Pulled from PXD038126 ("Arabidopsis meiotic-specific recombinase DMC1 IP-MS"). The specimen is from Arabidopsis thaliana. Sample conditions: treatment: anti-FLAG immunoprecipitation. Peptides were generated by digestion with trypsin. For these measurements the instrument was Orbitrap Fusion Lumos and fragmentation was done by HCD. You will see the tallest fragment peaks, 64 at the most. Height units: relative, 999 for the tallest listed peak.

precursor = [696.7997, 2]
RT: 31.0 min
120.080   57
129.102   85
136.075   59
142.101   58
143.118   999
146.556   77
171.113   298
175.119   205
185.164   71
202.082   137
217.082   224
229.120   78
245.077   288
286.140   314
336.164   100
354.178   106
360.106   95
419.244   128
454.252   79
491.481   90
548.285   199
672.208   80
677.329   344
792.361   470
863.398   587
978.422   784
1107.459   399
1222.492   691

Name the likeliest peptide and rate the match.
GLDEDADEEMLR - 99%

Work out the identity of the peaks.
- 143.118: a2
- 171.113: b2
- 175.119: y1
- 217.082: int(DE-CO)
- 229.120: int(LD)
- 245.077: int(DE)
- 286.140: b3
- 360.106: int(DED)
- 419.244: y3
- 548.285: y4
- 677.329: y5
- 792.361: y6
- 863.398: y7
- 978.422: y8
- 1107.459: y9
- 1222.492: y10